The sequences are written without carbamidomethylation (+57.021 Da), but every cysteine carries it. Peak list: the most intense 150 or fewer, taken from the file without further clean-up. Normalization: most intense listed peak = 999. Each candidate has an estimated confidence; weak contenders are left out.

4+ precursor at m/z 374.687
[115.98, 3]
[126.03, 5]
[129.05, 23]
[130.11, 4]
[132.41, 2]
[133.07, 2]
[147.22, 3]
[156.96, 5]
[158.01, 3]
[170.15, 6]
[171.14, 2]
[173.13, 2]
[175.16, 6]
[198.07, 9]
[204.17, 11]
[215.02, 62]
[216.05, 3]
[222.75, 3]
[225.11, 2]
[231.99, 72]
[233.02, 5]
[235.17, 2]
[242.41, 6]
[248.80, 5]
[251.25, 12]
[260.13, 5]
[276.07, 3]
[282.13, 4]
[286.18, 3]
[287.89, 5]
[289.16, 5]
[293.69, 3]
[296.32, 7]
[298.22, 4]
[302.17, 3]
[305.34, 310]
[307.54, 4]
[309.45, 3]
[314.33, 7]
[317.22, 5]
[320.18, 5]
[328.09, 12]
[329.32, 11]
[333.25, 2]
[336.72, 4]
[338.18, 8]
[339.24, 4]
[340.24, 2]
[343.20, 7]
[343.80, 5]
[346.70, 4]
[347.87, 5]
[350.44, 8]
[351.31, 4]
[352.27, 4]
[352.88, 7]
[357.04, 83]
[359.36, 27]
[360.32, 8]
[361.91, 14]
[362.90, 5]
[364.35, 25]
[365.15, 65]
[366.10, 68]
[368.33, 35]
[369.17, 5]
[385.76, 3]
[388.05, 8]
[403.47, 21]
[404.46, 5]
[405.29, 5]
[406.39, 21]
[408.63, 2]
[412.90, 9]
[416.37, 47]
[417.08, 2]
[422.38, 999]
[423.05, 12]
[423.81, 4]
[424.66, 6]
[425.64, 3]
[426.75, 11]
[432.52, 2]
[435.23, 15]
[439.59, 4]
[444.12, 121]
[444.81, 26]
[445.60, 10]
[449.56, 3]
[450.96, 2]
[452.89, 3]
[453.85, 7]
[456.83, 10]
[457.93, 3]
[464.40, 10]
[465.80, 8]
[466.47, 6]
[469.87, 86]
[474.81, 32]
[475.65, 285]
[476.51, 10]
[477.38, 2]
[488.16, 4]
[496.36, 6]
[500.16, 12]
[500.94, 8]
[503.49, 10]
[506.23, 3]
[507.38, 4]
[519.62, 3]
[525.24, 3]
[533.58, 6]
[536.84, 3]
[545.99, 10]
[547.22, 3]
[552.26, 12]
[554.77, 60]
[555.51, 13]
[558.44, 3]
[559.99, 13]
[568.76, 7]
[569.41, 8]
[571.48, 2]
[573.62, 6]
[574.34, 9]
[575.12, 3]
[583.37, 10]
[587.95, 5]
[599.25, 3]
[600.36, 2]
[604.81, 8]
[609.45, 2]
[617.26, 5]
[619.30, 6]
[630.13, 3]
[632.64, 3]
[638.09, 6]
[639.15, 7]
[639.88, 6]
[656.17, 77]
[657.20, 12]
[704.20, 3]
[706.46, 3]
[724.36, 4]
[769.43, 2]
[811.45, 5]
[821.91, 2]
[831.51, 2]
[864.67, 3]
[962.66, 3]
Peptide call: ACGVCHSDLHVLK (almost certain)
Modified residues: only the fixed ones
Monoisotopic mass: 1494.7072 Da
Bond coverage: 8 of 12
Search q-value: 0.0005
Measured neutral mass: 1494.719 Da
Matched peaks:
422.38: y11 3+
305.34: y5 2+
475.65: y12 3+
444.12: b8 2+
469.87: y12-H2O 3+
231.99: b2
554.77: y9 2+
474.81: y8 2+
359.36: y3
129.05: y1-H2O
406.39: y7 2+
403.47: y10 3+
360.32: y3 13C

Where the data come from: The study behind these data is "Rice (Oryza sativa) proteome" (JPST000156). Taxon: Oryza sativa. The sample: material: undifferentiated cultured cells; extract: tryptic digest; fraction: IEF fraction 5. Digested with trypsin. Instrument used: LTQ Orbitrap. Fragment masses are of low resolution, good to about 0.5 m/z.